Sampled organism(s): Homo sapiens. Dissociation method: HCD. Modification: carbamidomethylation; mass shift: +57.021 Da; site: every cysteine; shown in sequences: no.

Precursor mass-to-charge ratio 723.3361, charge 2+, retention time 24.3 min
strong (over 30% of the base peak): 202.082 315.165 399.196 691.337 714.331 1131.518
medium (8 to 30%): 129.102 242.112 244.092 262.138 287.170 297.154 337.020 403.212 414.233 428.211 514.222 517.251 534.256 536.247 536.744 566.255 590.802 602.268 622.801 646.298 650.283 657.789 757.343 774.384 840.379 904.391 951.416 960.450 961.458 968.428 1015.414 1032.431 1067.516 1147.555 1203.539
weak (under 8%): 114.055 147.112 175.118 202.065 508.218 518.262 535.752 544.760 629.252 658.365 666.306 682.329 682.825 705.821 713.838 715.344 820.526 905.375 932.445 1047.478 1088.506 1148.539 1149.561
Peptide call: SNIVQM[Oxidation]KDDHDK - 0.99
Formula: C58H96N18O23S; Calculated mass: 1444.6616 Da; Cleavages seen: 10 of 11; Organism: Homo sapiens; Measured neutral mass: 1444.658 Da; Order not fixed by the main ion series: S1-N2
Peak annotations:
m/z 129.102: y(1)-H2O
m/z 147.112: y(1)
m/z 202.082: b(2)
m/z 262.138: y(2)
m/z 287.170: a(3)
m/z 297.154: b(3)-H2O
m/z 315.165: b(3)
m/z 399.196: y(3)
m/z 414.233: b(4)
m/z 514.222: y(4)
m/z 534.256: y(9)-CH4SO(2+)
m/z 566.255: y(9)(2+)
m/z 590.802: y(10)-CH4SO(2+)
m/z 622.801: y(10)(2+)
m/z 629.252: y(5)
m/z 650.283: b(11)(2+)
m/z 691.337: prec-CH4SO(2+)
m/z 714.331: prec-H2O(2+)
m/z 757.343: y(6)
m/z 840.379: y(7)-CH4SO
m/z 904.391: y(7)
m/z 932.445: b(8)
m/z 1015.414: y(8)-NH3
m/z 1032.431: y(8)
m/z 1047.478: b(9)
m/z 1131.518: y(9)